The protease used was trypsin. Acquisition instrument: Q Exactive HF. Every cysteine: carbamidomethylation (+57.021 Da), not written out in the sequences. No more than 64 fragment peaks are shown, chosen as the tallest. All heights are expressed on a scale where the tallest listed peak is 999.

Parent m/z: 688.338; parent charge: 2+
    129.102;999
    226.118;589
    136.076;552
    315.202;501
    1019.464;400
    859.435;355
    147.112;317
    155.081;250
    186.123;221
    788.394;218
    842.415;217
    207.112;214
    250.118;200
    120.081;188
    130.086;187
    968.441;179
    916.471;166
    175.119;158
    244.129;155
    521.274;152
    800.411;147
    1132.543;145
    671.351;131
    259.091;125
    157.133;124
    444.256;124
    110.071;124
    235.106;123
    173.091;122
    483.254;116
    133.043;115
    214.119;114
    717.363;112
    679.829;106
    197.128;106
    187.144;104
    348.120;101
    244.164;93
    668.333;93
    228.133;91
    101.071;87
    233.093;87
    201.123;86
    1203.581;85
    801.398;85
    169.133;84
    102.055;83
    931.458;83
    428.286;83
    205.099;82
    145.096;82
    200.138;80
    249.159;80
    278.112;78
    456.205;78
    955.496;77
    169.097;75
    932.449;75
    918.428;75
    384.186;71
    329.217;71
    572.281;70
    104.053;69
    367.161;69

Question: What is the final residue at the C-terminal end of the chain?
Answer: K, that is, lysine.

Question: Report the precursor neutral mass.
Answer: M = (m/z − 1.00728) × 2 = 1374.661 Da.

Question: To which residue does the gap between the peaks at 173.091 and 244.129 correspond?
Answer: Gap 71.038: alanine (A), residue mass 71.037.

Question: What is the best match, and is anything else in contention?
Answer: ATALCAACELPAK
Assignment confidence: 99%

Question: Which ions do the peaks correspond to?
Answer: 102.055 [immonium E], 129.102 [y(1)-H2O], 130.086 [y(1)-NH3], 133.043 [immonium C(cam)], 145.096 [a(2)], 147.112 [y(1)], 155.081 [b(2)-H2O], 173.091 [b(2)], 200.138 [y(2)-H2O], 201.123 [y(2)-NH3], 226.118 [b(3)-H2O], 244.129 [b(3)], 315.202 [y(3)], 428.286 [y(4)], 679.829 [p-NH3²⁺], 717.363 [y(6)], 788.394 [y(7)], 859.435 [y(8)], 1019.464 [y(9)], 1132.543 [y(10)], 1203.581 [y(11)]